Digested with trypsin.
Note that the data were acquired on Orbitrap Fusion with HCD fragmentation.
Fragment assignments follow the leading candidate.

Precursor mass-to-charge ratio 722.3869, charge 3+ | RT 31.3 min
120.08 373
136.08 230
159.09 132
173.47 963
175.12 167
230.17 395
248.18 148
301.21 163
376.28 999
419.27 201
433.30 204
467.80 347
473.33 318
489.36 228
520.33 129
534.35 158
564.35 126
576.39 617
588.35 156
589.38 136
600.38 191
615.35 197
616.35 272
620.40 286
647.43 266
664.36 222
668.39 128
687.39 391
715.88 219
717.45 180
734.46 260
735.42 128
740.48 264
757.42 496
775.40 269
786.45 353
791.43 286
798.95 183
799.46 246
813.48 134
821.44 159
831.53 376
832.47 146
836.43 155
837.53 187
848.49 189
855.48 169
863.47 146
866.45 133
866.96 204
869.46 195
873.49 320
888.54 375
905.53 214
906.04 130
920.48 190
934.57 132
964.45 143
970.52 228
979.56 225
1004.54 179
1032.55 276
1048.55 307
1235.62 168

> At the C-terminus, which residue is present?
R (arginine).

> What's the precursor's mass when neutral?
Neutral mass = 3 × (m/z − 1.00728) = 2164.139 Da.

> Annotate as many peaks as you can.
ion	m/z
y1 +R	175.12
y7	757.42
y8 +Y	920.48
y10 +GA	1048.55
y15++	775.40
b1 +(tmt)-A	301.21
b4 +ISD	616.35
b5 +A	687.39
b6 +V	786.45
b7 +S	873.49
b7-H2O	855.48
a3	473.33
immonium F	120.08
immonium Y	136.08
intact tag	230.17

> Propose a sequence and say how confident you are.
(tmt)-AISDAVSPFGAYPSADVLR
Estimated confidence: 99%
Also possible: none in contention

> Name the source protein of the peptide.
Uncharacterized protein (CHLRE_17g707100v5, A0A2K3CPB5), residues 9 to 27.

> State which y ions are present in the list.
y1, y7, y8, y10 and y15.

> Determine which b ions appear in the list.
b1, b4, b5, b6 and b7.